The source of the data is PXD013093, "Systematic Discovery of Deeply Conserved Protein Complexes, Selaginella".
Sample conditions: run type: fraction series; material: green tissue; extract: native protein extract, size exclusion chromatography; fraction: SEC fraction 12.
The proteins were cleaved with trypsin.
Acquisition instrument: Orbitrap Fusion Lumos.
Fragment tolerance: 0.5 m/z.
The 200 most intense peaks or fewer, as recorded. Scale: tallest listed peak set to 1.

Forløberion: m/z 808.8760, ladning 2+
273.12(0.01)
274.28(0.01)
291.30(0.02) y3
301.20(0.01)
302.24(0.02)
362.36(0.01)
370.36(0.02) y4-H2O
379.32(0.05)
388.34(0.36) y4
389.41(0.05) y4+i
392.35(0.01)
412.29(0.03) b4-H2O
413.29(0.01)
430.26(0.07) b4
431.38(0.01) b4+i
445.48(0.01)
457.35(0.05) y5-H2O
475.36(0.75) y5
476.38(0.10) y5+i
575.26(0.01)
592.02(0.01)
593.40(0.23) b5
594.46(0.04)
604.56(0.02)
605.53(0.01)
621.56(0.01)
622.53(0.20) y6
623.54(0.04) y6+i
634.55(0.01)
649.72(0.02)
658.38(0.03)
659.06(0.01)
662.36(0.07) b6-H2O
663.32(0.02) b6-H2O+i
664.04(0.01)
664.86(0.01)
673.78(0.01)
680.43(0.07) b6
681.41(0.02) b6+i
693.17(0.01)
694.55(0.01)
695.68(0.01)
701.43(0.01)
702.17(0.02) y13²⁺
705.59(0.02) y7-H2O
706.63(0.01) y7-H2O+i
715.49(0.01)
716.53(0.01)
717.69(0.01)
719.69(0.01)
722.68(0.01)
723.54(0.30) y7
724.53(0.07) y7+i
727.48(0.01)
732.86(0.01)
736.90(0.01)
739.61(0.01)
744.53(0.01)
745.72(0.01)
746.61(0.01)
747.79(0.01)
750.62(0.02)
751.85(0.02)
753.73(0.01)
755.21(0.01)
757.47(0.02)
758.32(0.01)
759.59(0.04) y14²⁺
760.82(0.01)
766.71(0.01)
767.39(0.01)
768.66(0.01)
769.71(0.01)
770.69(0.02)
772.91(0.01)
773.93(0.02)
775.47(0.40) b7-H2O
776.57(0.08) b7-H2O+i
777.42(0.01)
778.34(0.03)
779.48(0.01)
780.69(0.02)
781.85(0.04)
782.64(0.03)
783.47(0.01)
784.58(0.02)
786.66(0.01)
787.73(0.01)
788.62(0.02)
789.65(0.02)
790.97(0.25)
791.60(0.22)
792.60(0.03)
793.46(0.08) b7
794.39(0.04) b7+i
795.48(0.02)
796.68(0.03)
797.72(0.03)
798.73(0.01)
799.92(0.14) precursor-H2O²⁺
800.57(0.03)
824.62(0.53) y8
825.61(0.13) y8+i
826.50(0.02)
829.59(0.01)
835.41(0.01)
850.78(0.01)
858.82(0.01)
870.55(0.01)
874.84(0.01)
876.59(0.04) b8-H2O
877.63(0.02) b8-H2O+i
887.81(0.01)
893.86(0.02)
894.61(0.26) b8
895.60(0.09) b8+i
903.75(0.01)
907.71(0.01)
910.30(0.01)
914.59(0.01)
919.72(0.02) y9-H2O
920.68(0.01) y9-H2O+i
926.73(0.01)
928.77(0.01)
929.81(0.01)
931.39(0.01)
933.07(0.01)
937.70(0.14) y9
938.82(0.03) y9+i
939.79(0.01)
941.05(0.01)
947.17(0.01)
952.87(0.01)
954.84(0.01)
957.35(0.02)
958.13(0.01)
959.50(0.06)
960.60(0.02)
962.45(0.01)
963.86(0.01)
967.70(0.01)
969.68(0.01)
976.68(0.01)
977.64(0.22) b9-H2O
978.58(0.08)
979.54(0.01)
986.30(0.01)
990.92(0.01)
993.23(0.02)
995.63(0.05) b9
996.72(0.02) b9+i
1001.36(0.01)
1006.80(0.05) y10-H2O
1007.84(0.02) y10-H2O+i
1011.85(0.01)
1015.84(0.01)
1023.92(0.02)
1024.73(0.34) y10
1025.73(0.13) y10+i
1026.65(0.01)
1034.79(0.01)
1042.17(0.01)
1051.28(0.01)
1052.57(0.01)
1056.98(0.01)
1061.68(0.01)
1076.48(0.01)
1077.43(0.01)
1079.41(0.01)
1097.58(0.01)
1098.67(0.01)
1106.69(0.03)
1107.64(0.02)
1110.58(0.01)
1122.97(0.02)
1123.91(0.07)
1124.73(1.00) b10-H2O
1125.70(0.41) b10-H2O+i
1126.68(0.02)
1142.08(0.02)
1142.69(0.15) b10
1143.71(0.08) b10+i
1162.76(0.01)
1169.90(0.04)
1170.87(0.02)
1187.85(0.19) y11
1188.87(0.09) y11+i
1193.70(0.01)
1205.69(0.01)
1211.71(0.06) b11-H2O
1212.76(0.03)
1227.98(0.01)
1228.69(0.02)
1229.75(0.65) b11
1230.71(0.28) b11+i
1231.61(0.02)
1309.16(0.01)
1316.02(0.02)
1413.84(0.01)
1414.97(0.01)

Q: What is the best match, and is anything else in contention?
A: [+42.0106]-GDSQYSLTTFSPSGK [confident, 99%]